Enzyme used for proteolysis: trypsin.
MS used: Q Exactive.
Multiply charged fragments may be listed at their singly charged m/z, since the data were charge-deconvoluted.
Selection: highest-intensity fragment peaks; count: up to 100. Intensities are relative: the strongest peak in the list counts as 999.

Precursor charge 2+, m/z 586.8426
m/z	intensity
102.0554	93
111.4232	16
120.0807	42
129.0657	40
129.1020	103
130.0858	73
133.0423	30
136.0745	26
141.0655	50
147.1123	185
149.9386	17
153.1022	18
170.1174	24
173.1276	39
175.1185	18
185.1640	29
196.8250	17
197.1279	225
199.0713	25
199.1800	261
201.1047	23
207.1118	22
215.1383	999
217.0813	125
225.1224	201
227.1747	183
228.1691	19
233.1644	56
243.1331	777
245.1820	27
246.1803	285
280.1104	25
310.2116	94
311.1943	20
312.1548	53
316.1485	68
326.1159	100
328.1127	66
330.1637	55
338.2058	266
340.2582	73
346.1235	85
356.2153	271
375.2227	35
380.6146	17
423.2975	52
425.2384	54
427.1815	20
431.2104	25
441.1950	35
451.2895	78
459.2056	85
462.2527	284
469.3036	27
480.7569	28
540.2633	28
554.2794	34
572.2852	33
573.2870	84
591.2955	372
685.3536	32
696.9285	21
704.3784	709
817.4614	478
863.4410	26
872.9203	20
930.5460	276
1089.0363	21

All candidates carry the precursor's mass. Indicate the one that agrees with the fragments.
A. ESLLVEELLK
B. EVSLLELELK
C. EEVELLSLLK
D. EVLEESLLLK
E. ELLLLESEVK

Final answer: E, ELLLLESEVK. Ion types: b and y; matched: 3 for A, 2 for B, 1 for C, 1 for D and 11 for E.

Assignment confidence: firm
Peak labels: 102.06 is a1; 129.10 is y1-H2O; 130.09 is y1-NH3; 147.11 is y1; 199.07 is internal-ES-H2O; 199.18 is internal-LL-CO; 215.14 is a2; 217.08 is internal-ES; 225.12 is b2-H2O; 227.17 is internal-LL; 228.17 is y2-H2O; 243.13 is b2; 246.18 is y2; 312.15 is internal-LES-H2O; 316.15 is internal-SEV; 328.11 is internal-ESE-H2O; 330.16 is internal-LES; 338.21 is b3-H2O; 340.26 is internal-LLL; 346.12 is internal-ESE; 356.22 is b3; 375.22 is y3; 451.29 is b4-H2O; 459.21 is internal-LESE; 462.25 is y4; 469.30 is b4; 573.29 is y5-H2O; 591.30 is y5; 704.38 is y6; 817.46 is y7; 930.55 is y8